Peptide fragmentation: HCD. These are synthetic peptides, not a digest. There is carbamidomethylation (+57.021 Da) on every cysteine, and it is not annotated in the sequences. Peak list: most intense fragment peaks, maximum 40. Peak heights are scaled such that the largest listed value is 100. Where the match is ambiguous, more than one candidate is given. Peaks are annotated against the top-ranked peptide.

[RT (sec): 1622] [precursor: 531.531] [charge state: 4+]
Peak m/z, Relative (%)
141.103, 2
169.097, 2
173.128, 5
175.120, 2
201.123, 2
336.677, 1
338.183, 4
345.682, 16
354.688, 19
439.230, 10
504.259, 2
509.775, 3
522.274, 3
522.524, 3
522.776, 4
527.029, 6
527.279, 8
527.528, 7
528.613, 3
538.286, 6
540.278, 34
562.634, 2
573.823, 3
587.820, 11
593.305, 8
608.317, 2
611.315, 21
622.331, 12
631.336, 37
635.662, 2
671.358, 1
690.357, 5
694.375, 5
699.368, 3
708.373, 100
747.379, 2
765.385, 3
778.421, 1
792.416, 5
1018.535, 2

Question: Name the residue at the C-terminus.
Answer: Arginine (R)

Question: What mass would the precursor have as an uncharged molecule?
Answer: The value is 2122.095 Da, the product of (m/z − 1.00728) and 4.

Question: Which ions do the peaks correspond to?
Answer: 175.120 is y1 +R, 338.183 is y2 +Y, 439.230 is y3 +T, 540.278 is y4 +T, 611.315 is y5 +A, 708.373 is y6 +P, 354.688 is y6(2+), 765.385 is y7 +G, 201.123 is b2 +SL, 1018.535 is b9, 509.775 is b9(2+), 538.286 is b10(2+) +G, 587.820 is b11(2+) +V, 631.336 is b12(2+) +S, 792.416 is b16(2+), 528.613 is b16(3+), 593.305 is y5-18, 690.357 is y6-18, 345.682 is y6-18(2+), 747.379 is y7-18, 622.331 is b12-18(2+), 699.368 is b14-18(2+), 173.128 is a2, 527.029 is p-18(4+), 527.279 is p-17(4+), 141.103 is int PA-28, 169.097 is int PA, 527.528 is p-17(4+) isotope

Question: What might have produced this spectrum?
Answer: SLEQLRGPHGVSPGPATTYR 0.99